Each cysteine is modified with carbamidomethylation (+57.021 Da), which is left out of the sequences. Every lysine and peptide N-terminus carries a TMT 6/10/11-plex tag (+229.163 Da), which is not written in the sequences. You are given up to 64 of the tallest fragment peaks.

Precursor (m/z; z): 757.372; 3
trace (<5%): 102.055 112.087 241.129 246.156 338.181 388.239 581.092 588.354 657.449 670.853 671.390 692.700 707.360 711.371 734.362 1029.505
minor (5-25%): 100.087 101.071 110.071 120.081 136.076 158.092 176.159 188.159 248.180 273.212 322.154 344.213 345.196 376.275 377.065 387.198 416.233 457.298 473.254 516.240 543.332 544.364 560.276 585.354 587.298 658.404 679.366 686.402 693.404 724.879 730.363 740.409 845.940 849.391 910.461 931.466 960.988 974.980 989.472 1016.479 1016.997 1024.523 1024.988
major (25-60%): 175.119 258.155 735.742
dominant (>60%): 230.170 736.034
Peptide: DAGNFDQNKLEEEM(ox)R
Assignment confidence: firm
Runners-up: none close
Chemical formula: C89[13C]8H154N24[15N]2O34S
Calculated mass: 2269.1051 Da
Intensity explained: 42%
Bond coverage: 11 of 14
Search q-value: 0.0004
Organism: Mus musculus
Observed mass: 2269.094 Da
Residues whose order the peaks leave open: Q7-K9, L10-E11
Labelled peaks: 175.12 -> y1 | 322.15 -> y2 | 711.37 -> y9 2+ | 345.20 -> b1 | 416.23 -> b2 | 473.25 -> b3 | 587.30 -> b4 | 734.36 -> b5 | 849.39 -> b6 | 724.88 -> b9 2+ | 845.94 -> b11 2+ | 910.46 -> b12 2+ | 974.98 -> b13 2+ | 158.09 -> y1-NH3 | 258.16 -> y2-CH4SO | 387.20 -> y3-CH4SO | 516.24 -> y4-CH4SO | 679.37 -> y9-CH4SO 2+ | 388.24 -> a2 | 101.07 -> immonium Q | 102.06 -> immonium E | 112.09 -> immonium R-NH3 | 120.08 -> immonium F | 230.17 -> intact tag

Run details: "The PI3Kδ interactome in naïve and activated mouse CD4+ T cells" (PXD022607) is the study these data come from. Taxon: Mus musculus. Recorded for this sample: material: CD4+ T cell blasts; extract: streptavidin affinity purification; mixed: p110δ-AviTag vs control pull-down, unstimulated vs TCR-stimulated. Protease: trypsin. Mass spectrometer Q Exactive Plus, fragmentation HCD.